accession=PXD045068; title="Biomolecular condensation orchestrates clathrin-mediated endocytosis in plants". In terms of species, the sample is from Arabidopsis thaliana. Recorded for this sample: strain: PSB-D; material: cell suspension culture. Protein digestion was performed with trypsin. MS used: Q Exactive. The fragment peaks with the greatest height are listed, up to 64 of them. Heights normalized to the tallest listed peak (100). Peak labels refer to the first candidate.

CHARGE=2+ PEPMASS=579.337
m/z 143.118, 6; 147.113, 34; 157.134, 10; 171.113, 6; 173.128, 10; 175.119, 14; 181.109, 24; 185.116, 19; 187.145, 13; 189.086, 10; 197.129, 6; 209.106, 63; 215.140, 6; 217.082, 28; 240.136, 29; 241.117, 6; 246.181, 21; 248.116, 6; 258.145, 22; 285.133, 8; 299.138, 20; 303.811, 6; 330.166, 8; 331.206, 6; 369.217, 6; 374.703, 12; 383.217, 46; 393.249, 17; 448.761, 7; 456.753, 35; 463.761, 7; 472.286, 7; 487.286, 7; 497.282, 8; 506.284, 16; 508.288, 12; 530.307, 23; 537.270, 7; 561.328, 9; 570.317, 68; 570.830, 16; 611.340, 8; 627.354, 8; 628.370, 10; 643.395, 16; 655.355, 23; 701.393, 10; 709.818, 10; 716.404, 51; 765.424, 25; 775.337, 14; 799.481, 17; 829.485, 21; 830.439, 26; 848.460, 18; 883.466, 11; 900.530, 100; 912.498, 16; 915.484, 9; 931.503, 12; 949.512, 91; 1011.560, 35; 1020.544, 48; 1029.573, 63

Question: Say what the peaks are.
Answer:
y1 +K: 147.113
y2 +V: 246.181
y3 +F: 393.249
y4 +H: 530.307
y5 +L: 643.395
y7 +GV: 799.481
y8 +T: 900.530
y9 +E: 1029.573
b2 +KE: 258.145
b6: 628.370
b7 +H: 765.424
b7^2+: 383.217
b8 +F: 912.498
b8^2+: 456.753
b9 +V: 1011.560
b9^2+: 506.284
b2-H2O: 240.136
b2-NH3: 241.117
b6-NH3: 611.340
b7-NH3^2+: 374.703
b9-H2O^2+: 497.282
p-NH3^2+: 570.830
internal HF: 285.133

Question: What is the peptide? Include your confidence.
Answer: KETGVLHFVK [high, 99%]

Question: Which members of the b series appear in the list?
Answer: b2, b6, b7, b8 and b9.

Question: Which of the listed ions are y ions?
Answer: y1, y2, y3, y4, y5, y7, y8 and y9.